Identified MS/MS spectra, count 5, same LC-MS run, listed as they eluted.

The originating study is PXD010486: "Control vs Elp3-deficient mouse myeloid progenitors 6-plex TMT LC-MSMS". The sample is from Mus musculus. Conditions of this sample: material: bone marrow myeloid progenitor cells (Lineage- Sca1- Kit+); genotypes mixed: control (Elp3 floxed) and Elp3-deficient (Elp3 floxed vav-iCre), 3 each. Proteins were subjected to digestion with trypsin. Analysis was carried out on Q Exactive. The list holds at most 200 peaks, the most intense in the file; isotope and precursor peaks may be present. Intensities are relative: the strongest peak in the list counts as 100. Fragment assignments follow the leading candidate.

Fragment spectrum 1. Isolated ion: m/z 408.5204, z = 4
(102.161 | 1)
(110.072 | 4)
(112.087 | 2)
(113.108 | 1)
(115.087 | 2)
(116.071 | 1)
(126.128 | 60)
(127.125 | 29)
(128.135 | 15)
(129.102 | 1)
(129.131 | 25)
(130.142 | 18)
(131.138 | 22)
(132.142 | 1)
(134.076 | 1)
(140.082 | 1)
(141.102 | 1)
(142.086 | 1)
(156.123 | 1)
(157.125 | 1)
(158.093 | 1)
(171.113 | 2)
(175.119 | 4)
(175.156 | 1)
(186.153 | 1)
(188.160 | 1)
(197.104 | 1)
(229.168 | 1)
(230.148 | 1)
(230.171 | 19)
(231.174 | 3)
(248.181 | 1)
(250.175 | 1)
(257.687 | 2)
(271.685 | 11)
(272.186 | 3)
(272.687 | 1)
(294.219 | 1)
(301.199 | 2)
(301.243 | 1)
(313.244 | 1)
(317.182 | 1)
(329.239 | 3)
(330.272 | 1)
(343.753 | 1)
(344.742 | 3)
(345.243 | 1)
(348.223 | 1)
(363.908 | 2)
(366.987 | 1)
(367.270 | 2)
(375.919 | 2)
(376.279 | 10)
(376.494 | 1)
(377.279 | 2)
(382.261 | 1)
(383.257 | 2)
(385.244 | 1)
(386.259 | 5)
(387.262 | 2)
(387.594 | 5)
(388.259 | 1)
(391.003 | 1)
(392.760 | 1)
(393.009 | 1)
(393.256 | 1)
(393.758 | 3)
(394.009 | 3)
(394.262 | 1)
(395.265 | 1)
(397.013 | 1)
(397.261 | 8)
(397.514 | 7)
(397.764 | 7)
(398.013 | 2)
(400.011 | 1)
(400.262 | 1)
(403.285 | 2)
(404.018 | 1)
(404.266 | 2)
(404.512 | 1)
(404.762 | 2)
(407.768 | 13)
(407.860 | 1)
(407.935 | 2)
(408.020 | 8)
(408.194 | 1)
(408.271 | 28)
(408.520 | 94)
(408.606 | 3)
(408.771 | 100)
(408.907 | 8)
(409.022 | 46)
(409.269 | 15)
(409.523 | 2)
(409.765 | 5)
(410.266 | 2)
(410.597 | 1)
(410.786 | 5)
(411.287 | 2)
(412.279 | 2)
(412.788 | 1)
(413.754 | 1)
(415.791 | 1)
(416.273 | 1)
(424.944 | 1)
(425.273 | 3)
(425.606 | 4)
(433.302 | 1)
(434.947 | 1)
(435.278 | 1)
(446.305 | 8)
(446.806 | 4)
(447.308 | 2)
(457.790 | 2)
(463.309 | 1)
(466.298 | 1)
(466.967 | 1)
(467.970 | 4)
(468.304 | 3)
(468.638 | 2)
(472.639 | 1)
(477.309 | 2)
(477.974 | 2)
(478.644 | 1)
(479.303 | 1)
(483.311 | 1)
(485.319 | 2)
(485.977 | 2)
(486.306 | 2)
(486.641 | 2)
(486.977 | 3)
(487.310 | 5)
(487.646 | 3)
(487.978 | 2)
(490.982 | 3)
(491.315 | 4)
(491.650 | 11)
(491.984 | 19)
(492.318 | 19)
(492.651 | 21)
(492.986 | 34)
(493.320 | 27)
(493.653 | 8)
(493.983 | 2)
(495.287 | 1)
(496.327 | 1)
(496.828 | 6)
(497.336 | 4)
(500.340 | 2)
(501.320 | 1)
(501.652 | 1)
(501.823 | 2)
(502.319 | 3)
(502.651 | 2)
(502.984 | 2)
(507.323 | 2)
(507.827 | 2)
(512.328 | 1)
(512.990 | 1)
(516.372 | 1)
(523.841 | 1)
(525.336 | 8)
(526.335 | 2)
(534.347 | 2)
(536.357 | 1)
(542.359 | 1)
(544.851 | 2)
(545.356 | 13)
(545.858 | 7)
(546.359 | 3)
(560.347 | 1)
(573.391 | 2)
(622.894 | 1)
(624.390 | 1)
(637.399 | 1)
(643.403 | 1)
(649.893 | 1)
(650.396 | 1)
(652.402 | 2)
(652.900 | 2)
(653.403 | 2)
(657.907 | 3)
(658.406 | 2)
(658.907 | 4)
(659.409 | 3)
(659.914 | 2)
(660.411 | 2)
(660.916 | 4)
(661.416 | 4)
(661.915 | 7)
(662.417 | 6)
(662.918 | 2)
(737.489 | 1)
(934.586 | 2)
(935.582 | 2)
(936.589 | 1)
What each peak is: 112.087 imm R-NH3 | 126.128 reporter | 127.125 reporter | 128.135 reporter | 129.131 reporter | 130.142 reporter | 131.138 reporter | 132.142 reporter M+1 | 230.171 whole tag | 231.174 whole tag M+1 | 271.685 b3(2+) | 272.186 b3(2+) M+1 | 272.687 b3(2+) M+2 | 301.243 a1 | 329.239 b1 | 363.908 y6(3+) | 367.270 y2(2+) | 376.279 y1 | 377.279 y1 M+1 | 386.259 b2 | 387.262 b2 M+1 | 404.018 precursor-H2O(4+) | 404.266 precursor-NH3(4+) | 408.520 precursor(4+) | 408.771 precursor(4+) M+1 | 409.022 precursor(4+) M+2 | 409.269 precursor(4+) M+3 | 410.786 y3(2+) | 411.287 y3(2+) M+1 | 434.947 y8(3+) | 446.305 y4(2+) | 446.806 y4(2+) M+1 | 447.308 y4(2+) M+2 | 496.828 y5(2+) | 525.336 b3-NH3 | 526.335 b3-NH3 M+1 | 536.357 y6-H2O(2+) | 542.359 b3 | 545.356 y6(2+) | 545.858 y6(2+) M+1 | 546.359 y6(2+) M+2 | 643.403 y8-NH3(2+)
Potential peptides:
#1 [TMT6plex]-VGRPTASK[TMT6plex]K[TMT6plex], probability 99%
Chemical formula: C64[13C]12H134N17[15N]3O18; Share of listed intensity explained: 55%; From protein: Nuclear ubiquitous casein and cyclin-dependent kinase substrate 1 (Nucks1, Q80XU3)

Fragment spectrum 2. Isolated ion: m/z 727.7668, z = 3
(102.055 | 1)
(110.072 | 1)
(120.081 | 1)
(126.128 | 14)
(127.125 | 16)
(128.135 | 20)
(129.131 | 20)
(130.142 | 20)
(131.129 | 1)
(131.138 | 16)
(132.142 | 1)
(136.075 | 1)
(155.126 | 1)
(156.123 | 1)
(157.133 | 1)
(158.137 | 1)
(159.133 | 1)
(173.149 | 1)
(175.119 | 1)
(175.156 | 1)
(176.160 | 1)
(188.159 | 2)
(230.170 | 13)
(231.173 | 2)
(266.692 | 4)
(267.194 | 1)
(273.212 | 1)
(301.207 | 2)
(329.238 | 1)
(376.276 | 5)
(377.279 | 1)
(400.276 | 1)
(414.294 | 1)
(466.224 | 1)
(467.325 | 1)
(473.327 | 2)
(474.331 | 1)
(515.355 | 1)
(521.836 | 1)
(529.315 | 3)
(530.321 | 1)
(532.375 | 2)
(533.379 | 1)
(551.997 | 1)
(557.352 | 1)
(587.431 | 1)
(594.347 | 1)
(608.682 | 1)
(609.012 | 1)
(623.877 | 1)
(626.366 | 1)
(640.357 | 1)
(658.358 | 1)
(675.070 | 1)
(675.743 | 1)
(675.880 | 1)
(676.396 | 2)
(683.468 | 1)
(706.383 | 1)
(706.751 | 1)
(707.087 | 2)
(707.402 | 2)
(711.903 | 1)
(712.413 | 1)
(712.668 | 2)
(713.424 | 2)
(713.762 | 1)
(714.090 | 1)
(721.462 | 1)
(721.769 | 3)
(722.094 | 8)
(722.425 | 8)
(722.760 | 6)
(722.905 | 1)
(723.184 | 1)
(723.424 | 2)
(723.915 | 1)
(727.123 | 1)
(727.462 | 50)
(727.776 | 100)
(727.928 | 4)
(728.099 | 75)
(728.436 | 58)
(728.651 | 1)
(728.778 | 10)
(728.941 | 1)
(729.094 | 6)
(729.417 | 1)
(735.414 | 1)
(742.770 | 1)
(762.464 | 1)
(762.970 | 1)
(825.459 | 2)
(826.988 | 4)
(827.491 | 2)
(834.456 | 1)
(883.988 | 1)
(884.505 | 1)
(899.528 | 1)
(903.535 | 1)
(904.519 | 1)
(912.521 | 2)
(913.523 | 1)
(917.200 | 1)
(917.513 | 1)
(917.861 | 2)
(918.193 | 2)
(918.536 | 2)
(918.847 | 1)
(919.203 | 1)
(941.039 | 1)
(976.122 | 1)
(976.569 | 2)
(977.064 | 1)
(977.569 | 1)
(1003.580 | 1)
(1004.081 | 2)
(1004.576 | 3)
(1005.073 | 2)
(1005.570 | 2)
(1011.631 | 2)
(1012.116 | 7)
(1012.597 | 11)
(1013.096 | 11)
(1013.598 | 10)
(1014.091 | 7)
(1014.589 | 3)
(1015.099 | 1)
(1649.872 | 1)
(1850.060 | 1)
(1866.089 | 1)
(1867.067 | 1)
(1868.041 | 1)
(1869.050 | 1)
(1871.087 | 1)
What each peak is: 102.055 imm E | 126.128 reporter | 127.125 reporter | 128.135 reporter | 129.131 reporter | 130.142 reporter | 131.138 reporter | 132.142 reporter M+1 | 136.075 imm Y | 230.170 whole tag | 231.173 whole tag M+1 | 266.692 y2(2+) | 267.194 y2(2+) M+1 | 273.212 a1 | 301.207 b1 | 376.276 y1 | 377.279 y1 M+1 | 414.294 b2 | 515.355 y2-NH3 | 529.315 b3 | 530.321 b3 M+1 | 532.375 y2 | 533.379 y2 M+1 | 594.347 b7(2+) | 640.357 b4-H2O | 658.358 b4 | 675.880 b8(2+) | 721.769 precursor-H2O(3+) | 722.094 precursor-NH3(3+) | 722.425 precursor-NH3(3+) M+1 | 722.760 precursor-NH3(3+) M+2 | 762.464 y9(2+) | 762.970 y9(2+) M+1 | 825.459 b11(2+) | 826.988 y10(2+) | 827.491 y10(2+) M+1 | 884.505 y11(2+) | 941.039 y12(2+) | 976.569 y6-H2O | 977.569 y6-H2O M+1
Potential peptides:
#1 [TMT6plex]-ALDEATK[TMT6plex]YALDRK[TMT6plex], probability 99%
Chemical formula: C89[13C]12H168N21[15N]3O28; Share of listed intensity explained: 30%; From protein: Medium-chain specific acyl-CoA dehydrogenase, mitochondrial (Acadm, P45952)

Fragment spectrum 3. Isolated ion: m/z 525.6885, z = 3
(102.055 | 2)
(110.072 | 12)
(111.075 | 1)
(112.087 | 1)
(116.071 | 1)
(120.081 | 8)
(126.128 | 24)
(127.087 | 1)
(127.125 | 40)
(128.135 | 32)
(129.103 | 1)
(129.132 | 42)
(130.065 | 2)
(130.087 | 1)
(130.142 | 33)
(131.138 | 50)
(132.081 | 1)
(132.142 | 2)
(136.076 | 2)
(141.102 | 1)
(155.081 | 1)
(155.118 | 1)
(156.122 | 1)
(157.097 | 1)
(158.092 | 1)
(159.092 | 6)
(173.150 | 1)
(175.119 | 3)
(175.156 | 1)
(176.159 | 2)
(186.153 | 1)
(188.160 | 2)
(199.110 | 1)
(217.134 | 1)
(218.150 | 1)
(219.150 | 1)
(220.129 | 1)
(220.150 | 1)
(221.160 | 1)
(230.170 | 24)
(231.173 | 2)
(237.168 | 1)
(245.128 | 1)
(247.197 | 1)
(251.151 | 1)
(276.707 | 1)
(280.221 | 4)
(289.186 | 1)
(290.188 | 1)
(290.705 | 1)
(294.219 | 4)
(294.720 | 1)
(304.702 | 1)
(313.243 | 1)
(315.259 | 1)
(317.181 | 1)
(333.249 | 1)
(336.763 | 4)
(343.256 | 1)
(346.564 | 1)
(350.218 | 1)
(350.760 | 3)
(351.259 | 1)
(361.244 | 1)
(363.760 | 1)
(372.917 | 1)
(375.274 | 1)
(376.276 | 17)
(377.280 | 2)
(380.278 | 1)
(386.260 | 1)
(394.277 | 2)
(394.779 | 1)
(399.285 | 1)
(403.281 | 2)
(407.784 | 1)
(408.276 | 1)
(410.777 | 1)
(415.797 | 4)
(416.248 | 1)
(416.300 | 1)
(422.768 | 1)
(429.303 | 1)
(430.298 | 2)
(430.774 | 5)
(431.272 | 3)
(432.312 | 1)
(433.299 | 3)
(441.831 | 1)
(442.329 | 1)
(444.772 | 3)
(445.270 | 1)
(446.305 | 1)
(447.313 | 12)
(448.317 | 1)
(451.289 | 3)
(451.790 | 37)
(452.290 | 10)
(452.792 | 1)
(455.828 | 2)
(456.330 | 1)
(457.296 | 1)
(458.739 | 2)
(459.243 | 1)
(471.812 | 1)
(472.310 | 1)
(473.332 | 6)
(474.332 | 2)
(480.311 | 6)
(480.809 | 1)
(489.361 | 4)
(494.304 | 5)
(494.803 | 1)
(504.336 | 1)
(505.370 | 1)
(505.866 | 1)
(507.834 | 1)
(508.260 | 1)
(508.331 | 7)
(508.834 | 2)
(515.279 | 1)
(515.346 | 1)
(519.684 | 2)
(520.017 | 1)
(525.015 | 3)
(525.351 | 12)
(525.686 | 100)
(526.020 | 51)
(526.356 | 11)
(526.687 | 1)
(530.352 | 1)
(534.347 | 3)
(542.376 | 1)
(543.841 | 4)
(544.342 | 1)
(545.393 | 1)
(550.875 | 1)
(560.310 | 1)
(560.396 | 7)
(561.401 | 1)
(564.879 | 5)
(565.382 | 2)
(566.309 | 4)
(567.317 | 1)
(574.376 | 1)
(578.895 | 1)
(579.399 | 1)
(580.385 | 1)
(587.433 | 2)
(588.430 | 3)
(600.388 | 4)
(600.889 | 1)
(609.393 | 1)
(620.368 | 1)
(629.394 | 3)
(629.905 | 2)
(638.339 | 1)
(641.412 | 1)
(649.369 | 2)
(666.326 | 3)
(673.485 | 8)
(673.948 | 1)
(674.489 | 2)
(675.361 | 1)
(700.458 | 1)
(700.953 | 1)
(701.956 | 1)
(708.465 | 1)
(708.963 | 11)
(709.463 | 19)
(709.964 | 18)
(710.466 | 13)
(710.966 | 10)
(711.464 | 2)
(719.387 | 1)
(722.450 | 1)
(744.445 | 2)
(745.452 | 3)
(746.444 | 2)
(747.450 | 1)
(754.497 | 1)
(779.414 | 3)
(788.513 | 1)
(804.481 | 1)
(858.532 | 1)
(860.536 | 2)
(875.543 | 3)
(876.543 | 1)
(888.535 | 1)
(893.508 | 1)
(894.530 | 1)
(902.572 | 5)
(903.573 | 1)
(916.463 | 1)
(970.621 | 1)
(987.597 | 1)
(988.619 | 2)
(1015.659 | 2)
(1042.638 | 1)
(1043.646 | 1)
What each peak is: 126.128 reporter | 127.125 reporter | 128.135 reporter | 129.132 reporter | 130.142 reporter | 131.138 reporter | 132.142 reporter M+1 | 230.170 whole tag | 231.173 whole tag M+1 | 294.219 b1(2+) | 294.720 b1(2+) M+1 | 350.760 b2(2+) | 351.259 b2(2+) M+1 | 376.276 y1 | 377.280 y1 M+1 | 394.277 b3(2+) | 394.779 b3(2+) M+1 | 429.303 y2-H2O | 447.313 y2 | 448.317 y2 M+1 | 451.790 b4(2+) | 452.290 b4(2+) M+1 | 452.792 b4(2+) M+2 | 508.331 b5(2+) | 508.834 b5(2+) M+1 | 519.684 precursor-H2O(3+) | 520.017 precursor-H2O(3+) M+1 | 525.686 precursor(3+) | 526.020 precursor(3+) M+1 | 526.356 precursor(3+) M+2 | 526.687 precursor(3+) M+3 | 560.396 y3 | 561.401 y3 M+1 | 564.879 b6(2+) | 565.382 b6(2+) M+1 | 587.433 b1 | 600.388 b7(2+) | 600.889 b7(2+) M+1 | 673.485 y4 | 674.489 y4 M+1 | 788.513 y5 | 875.543 y6 | 876.543 y6 M+1 | 902.572 b4 | 903.573 b4 M+1 | 970.621 y7-H2O | 988.619 y7 | 1015.659 b5
Potential peptides:
#1 [TMT6plex]-K[TMT6plex]ISDILAK[TMT6plex], probability 99%
Chemical formula: C64[13C]12H134N13[15N]3O18; Share of listed intensity explained: 65%; From protein: Protein CMSS1 (Cmss1, Q9CZT6)

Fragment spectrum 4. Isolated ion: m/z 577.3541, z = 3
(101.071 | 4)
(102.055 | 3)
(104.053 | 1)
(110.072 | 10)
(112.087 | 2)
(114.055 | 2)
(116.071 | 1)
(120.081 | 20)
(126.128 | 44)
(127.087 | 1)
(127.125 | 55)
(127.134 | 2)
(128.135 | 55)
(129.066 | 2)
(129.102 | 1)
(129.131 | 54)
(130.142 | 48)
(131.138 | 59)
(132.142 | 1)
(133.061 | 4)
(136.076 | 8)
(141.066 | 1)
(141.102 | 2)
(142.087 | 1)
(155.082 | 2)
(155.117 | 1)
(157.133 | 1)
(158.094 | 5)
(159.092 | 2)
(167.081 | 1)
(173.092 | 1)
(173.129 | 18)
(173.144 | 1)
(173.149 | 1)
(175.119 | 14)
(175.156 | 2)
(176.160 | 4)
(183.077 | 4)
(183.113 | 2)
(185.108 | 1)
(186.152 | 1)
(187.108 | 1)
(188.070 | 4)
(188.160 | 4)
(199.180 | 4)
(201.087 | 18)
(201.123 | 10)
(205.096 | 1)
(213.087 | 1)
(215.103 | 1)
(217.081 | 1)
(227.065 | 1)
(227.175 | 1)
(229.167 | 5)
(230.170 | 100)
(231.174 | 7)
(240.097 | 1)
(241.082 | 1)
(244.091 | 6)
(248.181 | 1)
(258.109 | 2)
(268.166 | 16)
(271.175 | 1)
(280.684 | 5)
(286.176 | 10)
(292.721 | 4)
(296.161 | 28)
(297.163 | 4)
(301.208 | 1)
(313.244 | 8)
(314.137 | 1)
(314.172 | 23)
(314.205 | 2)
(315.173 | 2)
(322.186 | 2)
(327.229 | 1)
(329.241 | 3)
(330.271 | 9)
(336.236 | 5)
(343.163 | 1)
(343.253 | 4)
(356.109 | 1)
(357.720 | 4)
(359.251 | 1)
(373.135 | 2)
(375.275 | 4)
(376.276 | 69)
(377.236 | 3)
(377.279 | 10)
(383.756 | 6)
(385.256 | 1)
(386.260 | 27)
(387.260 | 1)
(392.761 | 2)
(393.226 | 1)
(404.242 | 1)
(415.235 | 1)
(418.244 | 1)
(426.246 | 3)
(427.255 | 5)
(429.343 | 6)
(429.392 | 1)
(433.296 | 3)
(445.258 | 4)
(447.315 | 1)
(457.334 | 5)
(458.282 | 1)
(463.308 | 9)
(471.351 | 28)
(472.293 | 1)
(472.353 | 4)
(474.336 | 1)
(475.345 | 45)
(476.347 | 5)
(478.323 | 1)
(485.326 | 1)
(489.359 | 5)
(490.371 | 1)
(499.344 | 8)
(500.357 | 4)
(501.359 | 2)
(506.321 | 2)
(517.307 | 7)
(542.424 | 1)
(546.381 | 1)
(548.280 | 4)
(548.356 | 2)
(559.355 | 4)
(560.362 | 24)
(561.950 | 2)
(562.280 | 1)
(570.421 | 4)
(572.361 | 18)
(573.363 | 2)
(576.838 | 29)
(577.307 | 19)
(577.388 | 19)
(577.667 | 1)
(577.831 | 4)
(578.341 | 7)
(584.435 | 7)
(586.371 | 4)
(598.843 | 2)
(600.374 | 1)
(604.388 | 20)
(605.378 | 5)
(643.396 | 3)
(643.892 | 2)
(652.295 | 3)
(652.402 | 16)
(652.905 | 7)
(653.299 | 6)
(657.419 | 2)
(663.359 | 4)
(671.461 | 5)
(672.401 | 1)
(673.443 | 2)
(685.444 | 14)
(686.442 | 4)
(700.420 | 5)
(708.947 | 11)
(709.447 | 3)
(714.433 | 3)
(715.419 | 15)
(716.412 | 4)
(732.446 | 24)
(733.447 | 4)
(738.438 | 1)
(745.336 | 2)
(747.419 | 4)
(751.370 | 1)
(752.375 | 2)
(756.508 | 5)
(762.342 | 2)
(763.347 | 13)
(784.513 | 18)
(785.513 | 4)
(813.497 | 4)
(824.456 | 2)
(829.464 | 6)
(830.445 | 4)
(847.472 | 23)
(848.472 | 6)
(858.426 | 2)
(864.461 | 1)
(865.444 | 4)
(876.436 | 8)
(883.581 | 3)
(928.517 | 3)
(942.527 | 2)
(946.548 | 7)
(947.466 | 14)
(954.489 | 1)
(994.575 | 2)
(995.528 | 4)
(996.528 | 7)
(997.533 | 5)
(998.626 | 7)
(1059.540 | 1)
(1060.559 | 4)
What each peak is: 101.071 imm Q | 102.055 imm E | 114.055 b1 | 126.128 reporter | 127.125 reporter | 127.134 reporter | 128.135 reporter | 129.131 reporter | 130.142 reporter | 131.138 reporter | 132.142 reporter M+1 | 173.092 a2 | 173.129 internal SL-CO | 183.077 b2-H2O | 183.113 internal SL-H2O | 187.108 internal VD-CO | 199.180 internal LL-CO | 201.087 b2 | 201.123 internal SL | 215.103 internal VD | 227.175 internal LL | 230.170 whole tag | 231.174 whole tag M+1 | 240.097 internal QE-H2O | 244.091 internal DQ | 258.109 internal QE | 286.176 a3 | 296.161 b3-H2O | 297.163 b3-H2O M+1 | 314.172 b3 | 314.205 internal SLL | 315.173 b3 M+1 | 343.163 internal VDQ | 357.720 y4-H2O(2+) | 359.251 y1-NH3 | 373.135 internal DQE | 376.276 y1 | 377.279 y1 M+1 | 383.756 b5-H2O(2+) | 392.761 b5(2+) | 415.235 y5-H2O(2+) | 427.255 b4 | 457.334 y2-H2O | 471.351 internal LK[TMT6plex] | 472.353 internal LK[TMT6plex] M+1 | 475.345 y2 | 476.347 y2 M+1 | 570.421 internal LK[TMT6plex]V | 572.361 internal K[TMT6plex]VD | 573.363 internal K[TMT6plex]VD M+1 | 584.435 internal LLK[TMT6plex] | 586.371 y3-H2O | 604.388 y3 | 643.396 y7-H2O(2+) | 643.892 y7-H2O(2+) M+1 | 652.402 y7(2+) | 652.905 y7(2+) M+1 | 685.444 internal LK[TMT6plex]VD | 686.442 internal LK[TMT6plex]VD M+1 | 700.420 internal K[TMT6plex]VDQ | 708.947 y8(2+) | 709.447 y8(2+) M+1 | 714.433 y4-H2O | 715.419 y4-NH3 | 732.446 y4 | 733.447 y4 M+1 | 784.513 b5 | 785.513 b5 M+1 | 829.464 y5-H2O | 830.445 y5-NH3 | 847.472 y5 | 848.472 y5 M+1 | 883.581 b6 | 946.548 y6
Potential peptides:
#1 [Acetyl]-ASLLK[TMT6plex]VDQEVK[TMT6plex], probability 99%
Chemical formula: C72[13C]8H138N16[15N]2O23; Share of listed intensity explained: 65%; From protein: Proteasome activator complex subunit 3 (Psme3, P61290)

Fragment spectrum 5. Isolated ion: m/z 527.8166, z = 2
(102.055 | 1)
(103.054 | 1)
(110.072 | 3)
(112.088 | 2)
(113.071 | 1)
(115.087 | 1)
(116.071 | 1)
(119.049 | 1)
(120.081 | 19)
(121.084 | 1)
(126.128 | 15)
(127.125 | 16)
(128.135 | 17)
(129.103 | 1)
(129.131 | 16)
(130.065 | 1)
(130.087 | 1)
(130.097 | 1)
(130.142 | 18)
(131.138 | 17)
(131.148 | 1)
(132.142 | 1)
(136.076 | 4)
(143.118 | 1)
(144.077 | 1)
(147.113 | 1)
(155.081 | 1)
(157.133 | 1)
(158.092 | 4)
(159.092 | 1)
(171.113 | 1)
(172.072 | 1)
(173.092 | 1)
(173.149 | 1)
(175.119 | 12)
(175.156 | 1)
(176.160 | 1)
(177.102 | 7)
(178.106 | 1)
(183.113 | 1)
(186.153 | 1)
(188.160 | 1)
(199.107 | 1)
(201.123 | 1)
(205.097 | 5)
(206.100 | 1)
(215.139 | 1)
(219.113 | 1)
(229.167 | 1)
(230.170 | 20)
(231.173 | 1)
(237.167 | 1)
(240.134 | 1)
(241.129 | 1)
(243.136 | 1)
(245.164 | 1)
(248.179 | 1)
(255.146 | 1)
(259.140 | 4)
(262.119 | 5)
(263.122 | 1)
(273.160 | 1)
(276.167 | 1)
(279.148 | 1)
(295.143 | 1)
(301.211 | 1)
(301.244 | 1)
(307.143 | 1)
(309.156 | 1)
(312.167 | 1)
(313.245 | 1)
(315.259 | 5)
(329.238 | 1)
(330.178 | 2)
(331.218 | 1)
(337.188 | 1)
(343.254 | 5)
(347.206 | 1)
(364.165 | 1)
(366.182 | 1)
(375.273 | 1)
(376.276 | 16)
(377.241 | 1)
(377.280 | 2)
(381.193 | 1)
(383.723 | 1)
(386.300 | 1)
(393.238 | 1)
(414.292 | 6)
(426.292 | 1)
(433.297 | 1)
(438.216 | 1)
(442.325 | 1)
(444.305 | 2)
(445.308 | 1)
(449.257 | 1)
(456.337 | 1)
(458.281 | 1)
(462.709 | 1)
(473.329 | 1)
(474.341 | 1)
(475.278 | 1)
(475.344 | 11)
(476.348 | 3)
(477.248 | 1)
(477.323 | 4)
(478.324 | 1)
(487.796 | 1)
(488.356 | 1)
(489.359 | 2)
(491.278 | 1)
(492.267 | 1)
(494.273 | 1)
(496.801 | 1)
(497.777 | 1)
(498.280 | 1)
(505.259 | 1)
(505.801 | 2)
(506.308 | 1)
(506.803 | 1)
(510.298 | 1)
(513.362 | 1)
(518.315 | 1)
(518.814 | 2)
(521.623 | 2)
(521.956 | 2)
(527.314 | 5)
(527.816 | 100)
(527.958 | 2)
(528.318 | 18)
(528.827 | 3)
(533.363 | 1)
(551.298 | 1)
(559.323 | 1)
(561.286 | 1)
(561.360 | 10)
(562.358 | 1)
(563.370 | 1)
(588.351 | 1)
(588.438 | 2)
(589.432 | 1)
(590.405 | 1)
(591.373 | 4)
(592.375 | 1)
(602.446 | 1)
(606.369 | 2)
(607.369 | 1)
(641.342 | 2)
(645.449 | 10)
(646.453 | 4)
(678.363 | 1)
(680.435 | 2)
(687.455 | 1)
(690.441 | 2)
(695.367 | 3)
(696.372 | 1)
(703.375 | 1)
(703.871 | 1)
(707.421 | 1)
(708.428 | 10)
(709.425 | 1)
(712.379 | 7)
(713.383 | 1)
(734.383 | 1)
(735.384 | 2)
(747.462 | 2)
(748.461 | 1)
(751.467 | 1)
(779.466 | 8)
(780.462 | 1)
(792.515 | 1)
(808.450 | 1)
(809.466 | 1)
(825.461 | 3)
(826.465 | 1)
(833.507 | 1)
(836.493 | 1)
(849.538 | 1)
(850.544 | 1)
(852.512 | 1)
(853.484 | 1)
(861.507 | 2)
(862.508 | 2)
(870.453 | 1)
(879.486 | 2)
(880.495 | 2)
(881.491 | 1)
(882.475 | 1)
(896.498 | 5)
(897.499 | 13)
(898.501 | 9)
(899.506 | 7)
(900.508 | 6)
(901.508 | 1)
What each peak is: 112.088 imm R-NH3 | 120.081 imm F | 121.084 imm F M+1 | 126.128 reporter | 127.125 reporter | 128.135 reporter | 129.131 reporter | 130.142 reporter | 131.138 reporter | 131.148 reporter | 132.142 reporter M+1 | 158.092 y1-NH3 | 175.119 y1 | 230.170 whole tag | 231.173 whole tag M+1 | 259.140 y2-NH3 | 276.167 y2 | 312.167 y5-H2O(2+) | 315.259 a1 | 330.178 y3-NH3 | 343.254 b1 | 347.206 y3 | 366.182 internal AFF | 386.300 a2 | 414.292 b2 | 477.248 y4-NH3 | 494.273 y4 | 518.814 precursor-H2O(2+) | 527.816 precursor(2+) | 528.318 precursor(2+) M+1 | 533.363 a3 | 561.360 b3 | 562.358 b3 M+1 | 641.342 y5 | 680.435 a4 | 708.428 b4 | 709.425 b4 M+1 | 712.379 y6 | 713.383 y6 M+1 | 751.467 a5 | 779.466 b5
Potential peptides:
#1 [TMT6plex]-IAFFATR, probability 99%
Chemical formula: C48[13C]4H80N11[15N]O11; Share of listed intensity explained: 60%; From protein: Histone-lysine N-methyltransferase SUV39H1 (Suv39h1, O54864)